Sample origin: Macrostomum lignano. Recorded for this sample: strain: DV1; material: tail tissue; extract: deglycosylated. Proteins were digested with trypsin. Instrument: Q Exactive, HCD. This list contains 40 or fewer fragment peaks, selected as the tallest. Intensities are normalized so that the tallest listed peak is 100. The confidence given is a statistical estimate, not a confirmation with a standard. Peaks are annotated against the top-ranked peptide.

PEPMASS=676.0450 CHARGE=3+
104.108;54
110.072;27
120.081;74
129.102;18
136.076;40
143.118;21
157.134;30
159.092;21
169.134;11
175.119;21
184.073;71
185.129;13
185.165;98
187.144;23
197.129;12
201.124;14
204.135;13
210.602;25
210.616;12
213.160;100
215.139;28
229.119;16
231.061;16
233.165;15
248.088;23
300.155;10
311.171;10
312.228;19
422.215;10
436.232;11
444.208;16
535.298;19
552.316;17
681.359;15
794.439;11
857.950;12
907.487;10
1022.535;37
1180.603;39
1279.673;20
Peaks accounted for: 175.119 is y1, 552.316 is y4, 681.359 is y5, 794.439 is y6, 1022.535 is y8, 1180.603 is y10, 1279.673 is y11, 857.950 is y16^2+, 907.487 is y17^2+, 213.160 is b2, 312.228 is b3, 185.165 is a2, 187.144 is int(LT-28), 197.129 is int(LT-18), 215.139 is int(LT), 110.072 is immonium H, 136.076 is immonium Y
Proposed peptides:
* VLVLGAGHVSAPMIEYLTR (0.99)
Modified residues: none; Monoisotopic mass: 2025.1081 Da; Error: +2.5 ppm; Intensity explained: 50%; Cleavages seen: 9 of 18